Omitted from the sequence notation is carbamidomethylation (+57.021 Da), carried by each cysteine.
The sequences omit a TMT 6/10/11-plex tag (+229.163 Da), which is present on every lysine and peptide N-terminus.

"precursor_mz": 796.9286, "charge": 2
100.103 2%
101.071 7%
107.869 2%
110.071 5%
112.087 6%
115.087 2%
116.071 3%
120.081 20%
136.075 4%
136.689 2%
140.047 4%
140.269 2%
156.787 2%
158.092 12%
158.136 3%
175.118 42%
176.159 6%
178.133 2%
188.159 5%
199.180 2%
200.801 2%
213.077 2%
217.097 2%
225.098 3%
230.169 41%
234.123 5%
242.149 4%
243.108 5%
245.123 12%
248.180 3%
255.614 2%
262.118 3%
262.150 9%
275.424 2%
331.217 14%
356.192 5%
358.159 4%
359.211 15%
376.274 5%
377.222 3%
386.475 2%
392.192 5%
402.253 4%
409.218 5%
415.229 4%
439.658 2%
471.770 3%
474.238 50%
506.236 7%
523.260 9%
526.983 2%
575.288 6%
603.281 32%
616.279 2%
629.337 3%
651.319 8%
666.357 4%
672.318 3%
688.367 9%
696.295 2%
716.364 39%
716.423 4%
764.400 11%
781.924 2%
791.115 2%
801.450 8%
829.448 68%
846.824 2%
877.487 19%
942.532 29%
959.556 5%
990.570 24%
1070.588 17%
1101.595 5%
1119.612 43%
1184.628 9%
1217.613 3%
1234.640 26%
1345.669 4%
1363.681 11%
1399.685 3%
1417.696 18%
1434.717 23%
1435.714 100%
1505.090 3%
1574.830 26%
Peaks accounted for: 101.071 = immonium Q | 112.087 = immonium R-NH3 | 120.081 = immonium F | 158.092 = y1-NH3+ | 175.118 = y1+ | 230.169 = intact tag | 234.123 = int. NF-CO | 242.149 = int. LQ | 243.108 = int. QN | 245.123 = y2-NH3+ | 262.118 = int. NF | 262.150 = y2+ | 331.217 = a1+ | 356.192 = int. LQN | 358.159 = int. DEL | 359.211 = b1+ | 392.192 = y3-NH3+ | 409.218 = y3+ | 474.238 = b2+ | 506.236 = y4-NH3+ | 523.260 = y4+ | 575.288 = a3+ | 603.281 = b3+ | 651.319 = y5+ | 688.367 = a4+ | 716.364 = b4+ | 764.400 = y6+ | 801.450 = a5+ | 829.448 = b5+ | 877.487 = y7+ | 942.532 = b6+ | 990.570 = y8+ | 1070.588 = b7+ | 1101.595 = y9-H2O+ | 1119.612 = y9+ | 1184.628 = b8+ | 1217.613 = y10-NH3+ | 1234.640 = y10+
Call: EDELLLQNFSR
Estimated probability: 99%
PTMs: only the fixed ones
Theoretical neutral mass: 1591.8409 Da
Matched intensity: 68%
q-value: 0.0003
Neutral mass: 1591.843 Da

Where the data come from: Sample organism: Nematostella vectensis. Experimental condition: material: decellularized mesoglea (extracellular matrix). Proteolysis was carried out with trypsin. The mass spectrometer was Q Exactive.